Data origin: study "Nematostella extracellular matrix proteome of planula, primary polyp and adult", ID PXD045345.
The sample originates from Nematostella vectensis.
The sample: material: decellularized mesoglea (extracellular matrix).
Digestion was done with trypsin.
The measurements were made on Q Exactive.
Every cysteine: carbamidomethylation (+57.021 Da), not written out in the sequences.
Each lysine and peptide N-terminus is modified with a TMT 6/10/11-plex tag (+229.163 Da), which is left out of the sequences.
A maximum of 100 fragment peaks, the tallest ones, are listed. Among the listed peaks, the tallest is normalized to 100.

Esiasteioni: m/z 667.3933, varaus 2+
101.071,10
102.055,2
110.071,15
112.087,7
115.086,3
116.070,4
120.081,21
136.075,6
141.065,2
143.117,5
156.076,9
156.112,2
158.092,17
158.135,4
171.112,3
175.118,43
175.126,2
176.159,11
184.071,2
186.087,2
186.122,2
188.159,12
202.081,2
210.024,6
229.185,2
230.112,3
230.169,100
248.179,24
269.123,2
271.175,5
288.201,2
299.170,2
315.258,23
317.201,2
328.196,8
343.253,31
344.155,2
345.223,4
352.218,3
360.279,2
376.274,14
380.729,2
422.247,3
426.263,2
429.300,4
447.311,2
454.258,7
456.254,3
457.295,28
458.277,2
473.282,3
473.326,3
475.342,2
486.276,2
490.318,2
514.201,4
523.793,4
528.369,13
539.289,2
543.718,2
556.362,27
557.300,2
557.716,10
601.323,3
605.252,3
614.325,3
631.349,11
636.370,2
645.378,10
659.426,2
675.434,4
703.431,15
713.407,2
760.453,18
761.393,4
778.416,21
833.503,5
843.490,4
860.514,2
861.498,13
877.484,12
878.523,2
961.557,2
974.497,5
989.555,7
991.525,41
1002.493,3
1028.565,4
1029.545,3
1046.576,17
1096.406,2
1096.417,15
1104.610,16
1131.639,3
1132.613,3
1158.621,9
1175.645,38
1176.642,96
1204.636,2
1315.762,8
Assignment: LNVFGTQGLR [confident]
Chemical formula: C57[13C]4H101N16[15N]O16 | Calculated monoisotopic mass: 1332.7717 Da | Error: +0.3 ppm | Matched intensity: 58% | Cleavages seen: 9 of 9 | Protein's organism: Nematostella vectensis | Stretches of unproven order: none
Labelled peaks:
Imm-Q	101.07
Imm-R-NH3	112.09
Imm-F	120.08
internal GL-CO	143.12
y1-NH3	158.09
internal GL	171.11
y1	175.12
internal QG	186.09
internal TQ	230.11
tag ion	230.17
y2-NH3	271.18
y2	288.20
internal QGL	299.17
a1	315.26
y3-NH3	328.20
b1	343.25
internal GTQG	344.16
y3	345.22
a2	429.30
y4-NH3	456.25
b2	457.30
y4	473.28
a3	528.37
b3	556.36
y5-NH3	557.30
y6-NH3	614.33
y6	631.35
a4	675.43
b4	703.43
b5	760.45
y7-NH3	761.39
y7	778.42
a6	833.50
b6-H2O	843.49
b6	861.50
y8	877.48
a7	961.56
y9-NH3	974.50
b7	989.56
y9	991.53
b8-H2O	1028.57
b8-NH3	1029.55
b8	1046.58